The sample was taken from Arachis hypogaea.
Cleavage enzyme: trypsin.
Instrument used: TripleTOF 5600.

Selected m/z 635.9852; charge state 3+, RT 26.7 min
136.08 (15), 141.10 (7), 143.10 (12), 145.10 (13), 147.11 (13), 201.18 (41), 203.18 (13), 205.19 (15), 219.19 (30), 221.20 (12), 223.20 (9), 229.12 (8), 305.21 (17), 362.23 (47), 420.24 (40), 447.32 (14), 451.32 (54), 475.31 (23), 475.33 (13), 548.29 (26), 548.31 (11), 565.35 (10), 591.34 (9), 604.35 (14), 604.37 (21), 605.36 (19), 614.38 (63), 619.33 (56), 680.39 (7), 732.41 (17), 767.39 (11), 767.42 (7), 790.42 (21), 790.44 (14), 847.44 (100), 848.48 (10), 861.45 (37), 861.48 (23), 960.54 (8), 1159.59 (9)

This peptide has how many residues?
The peptide has 11 residues.

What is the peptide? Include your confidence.
(itraq8)-DQALEMFSDNK(itraq8)
ID confidence: 99%
Alternatives: none in contention

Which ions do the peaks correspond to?
619.33 = b3, 451.32 = y1, 420.24 = b1, 861.45 = b5, 548.29 = b2, 305.21 = whole tag, 732.41 = b4, 565.35 = y2, 591.34 = a3, 767.42 = y4, 680.39 = y3

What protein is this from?
threonine--tRNA ligase (Ahy_B05g078269, A0A444Z6Q5), residues 221 to 231.

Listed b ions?
b1, b2, b3, b4 and b5.